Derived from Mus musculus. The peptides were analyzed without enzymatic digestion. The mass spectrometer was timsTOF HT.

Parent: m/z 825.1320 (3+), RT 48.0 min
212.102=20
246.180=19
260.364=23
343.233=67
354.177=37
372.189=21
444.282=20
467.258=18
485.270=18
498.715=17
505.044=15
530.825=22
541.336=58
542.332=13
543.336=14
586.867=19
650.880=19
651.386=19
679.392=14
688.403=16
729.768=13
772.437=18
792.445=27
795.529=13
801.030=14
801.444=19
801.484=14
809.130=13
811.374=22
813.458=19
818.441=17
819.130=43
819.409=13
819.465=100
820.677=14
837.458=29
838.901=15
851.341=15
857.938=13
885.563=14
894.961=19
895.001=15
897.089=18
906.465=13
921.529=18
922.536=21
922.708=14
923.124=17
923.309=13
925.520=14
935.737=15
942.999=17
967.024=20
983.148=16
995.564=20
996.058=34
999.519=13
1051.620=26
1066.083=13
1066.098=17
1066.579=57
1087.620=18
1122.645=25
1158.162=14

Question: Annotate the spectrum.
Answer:
819.465,p-NH3+++
343.233,y3
541.336,y5
819.130,p-H2O+++
354.177,b5-H2O
1051.620,y18++
1122.645,y20++
372.189,b5
444.282,y4
212.102,b3-H2O
967.024,b18++
651.386,b13++ M+1
650.880,b13++
246.180,y2
485.270,b6
921.529,y16++
467.258,b6-H2O
772.437,b15++
688.403,y6
1158.162,y21++
679.392,b14++
801.484,y7
1066.083,b20++

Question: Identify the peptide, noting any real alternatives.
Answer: GTAAALFKIGKLEGWELFPTPKV - 0.99

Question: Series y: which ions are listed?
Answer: y2, y3, y4, y5, y6, y7, y16, y18, y20 and y21.